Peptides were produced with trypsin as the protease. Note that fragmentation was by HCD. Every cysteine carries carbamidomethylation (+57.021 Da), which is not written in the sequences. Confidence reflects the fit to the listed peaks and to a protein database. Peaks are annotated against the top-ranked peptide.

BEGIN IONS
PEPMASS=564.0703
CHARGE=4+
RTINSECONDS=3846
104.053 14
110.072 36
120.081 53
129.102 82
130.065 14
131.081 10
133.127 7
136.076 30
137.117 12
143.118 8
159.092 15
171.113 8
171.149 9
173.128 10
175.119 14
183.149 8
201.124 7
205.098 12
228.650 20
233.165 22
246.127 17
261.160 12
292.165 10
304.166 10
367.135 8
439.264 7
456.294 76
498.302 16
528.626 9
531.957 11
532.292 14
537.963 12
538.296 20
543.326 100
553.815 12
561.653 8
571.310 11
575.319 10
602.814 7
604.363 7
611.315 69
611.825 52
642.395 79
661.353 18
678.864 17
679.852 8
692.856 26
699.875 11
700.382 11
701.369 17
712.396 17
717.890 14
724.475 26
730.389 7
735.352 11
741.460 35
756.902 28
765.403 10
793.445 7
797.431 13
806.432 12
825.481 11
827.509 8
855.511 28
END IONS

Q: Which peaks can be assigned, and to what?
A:
m/z 175.119: y1
m/z 456.294: y4
m/z 228.650: y4(2+)
m/z 543.326: y5
m/z 642.395: y6
m/z 741.460: y7
m/z 699.875: y12(2+)
m/z 765.403: y13(2+)
m/z 498.302: b4
m/z 724.475: b6
m/z 855.511: b7
m/z 553.815: b9(2+)
m/z 611.315: b10(2+)
m/z 692.856: b11(2+)
m/z 756.902: b12(2+)
m/z 806.432: b13(2+)
m/z 537.963: b13(3+)
m/z 439.264: y4-NH3
m/z 602.814: b10-NH3(2+)
m/z 797.431: b13-H2O(2+)
m/z 292.165: YK internal
m/z 367.135: HND internal
m/z 104.053: immonium M
m/z 110.072: immonium H
m/z 136.076: immonium Y
m/z 538.296: b13(3+) iso1
m/z 700.382: y12(2+) iso1

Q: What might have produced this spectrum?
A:
* RLVELLMHNDYKVVSPALR (prob. 99%)